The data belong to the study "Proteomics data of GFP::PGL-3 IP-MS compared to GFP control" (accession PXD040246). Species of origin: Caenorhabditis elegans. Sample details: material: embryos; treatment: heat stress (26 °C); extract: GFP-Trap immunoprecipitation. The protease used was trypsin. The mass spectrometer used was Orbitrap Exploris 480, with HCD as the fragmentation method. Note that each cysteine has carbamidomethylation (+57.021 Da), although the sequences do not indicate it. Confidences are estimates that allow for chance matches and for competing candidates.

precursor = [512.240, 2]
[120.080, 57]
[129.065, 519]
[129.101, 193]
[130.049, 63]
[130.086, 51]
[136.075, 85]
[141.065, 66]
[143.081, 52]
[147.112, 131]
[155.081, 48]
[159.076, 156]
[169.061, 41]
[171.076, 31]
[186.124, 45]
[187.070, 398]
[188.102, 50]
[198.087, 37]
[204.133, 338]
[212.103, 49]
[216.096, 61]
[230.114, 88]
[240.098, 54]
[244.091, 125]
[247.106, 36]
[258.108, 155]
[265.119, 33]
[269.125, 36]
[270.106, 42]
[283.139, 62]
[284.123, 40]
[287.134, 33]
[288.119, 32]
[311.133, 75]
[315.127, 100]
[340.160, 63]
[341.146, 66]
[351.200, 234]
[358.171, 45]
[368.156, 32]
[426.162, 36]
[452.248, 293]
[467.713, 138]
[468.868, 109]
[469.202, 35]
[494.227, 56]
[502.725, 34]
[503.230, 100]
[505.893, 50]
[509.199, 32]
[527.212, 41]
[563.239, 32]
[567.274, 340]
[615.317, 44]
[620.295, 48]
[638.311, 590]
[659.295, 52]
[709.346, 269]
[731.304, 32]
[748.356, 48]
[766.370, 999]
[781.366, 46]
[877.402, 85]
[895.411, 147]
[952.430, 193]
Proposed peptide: AGEGAADTFGK
Confidence: very high
Runners-up: none
Mods: none; Formula: C43H66N12O17; Calculated mass: 1022.4669 Da; Explained intensity: 80%; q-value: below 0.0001; Protein's organism: Caenorhabditis elegans
Peak identities:
[120.080, 57] immonium F
[129.065, 519] b2
[129.101, 193] y1-H2O
[130.049, 63] n/a
[130.086, 51] y1-NH3
[136.075, 85] n/a
[141.065, 66] n/a
[143.081, 52] AA internal
[147.112, 131] y1
[155.081, 48] n/a
[159.076, 156] GE-CO internal
[169.061, 41] GE-H2O internal
[171.076, 31] n/a
[186.124, 45] y2-H2O
[187.070, 398] GE internal
[188.102, 50] n/a
[198.087, 37] n/a
[204.133, 338] y2
[212.103, 49] n/a
[216.096, 61] n/a
[230.114, 88] a3
[240.098, 54] b3-H2O
[244.091, 125] GEG internal
[247.106, 36] n/a
[258.108, 155] b3
[265.119, 33] n/a
[269.125, 36] n/a
[270.106, 42] ADT-H2O internal
[283.139, 62] n/a
[284.123, 40] n/a
[287.134, 33] a4
[288.119, 32] ADT internal
[311.133, 75] n/a
[315.127, 100] b4
[340.160, 63] n/a
[341.146, 66] n/a
[351.200, 234] y3
[358.171, 45] n/a
[368.156, 32] b5-H2O
[426.162, 36] n/a
[452.248, 293] y4
[467.713, 138] y10-H2O++
[468.868, 109] n/a
[469.202, 35] n/a
[494.227, 56] n/a
[502.725, 34] n/a
[503.230, 100] prec-H2O++
[505.893, 50] n/a
[509.199, 32] n/a
[527.212, 41] n/a
[563.239, 32] n/a
[567.274, 340] y5
[615.317, 44] n/a
[620.295, 48] y6-H2O
[638.311, 590] y6
[659.295, 52] n/a
[709.346, 269] y7
[731.304, 32] n/a
[748.356, 48] y8-H2O
[766.370, 999] y8
[781.366, 46] n/a
[877.402, 85] y9-H2O
[895.411, 147] y9
[952.430, 193] y10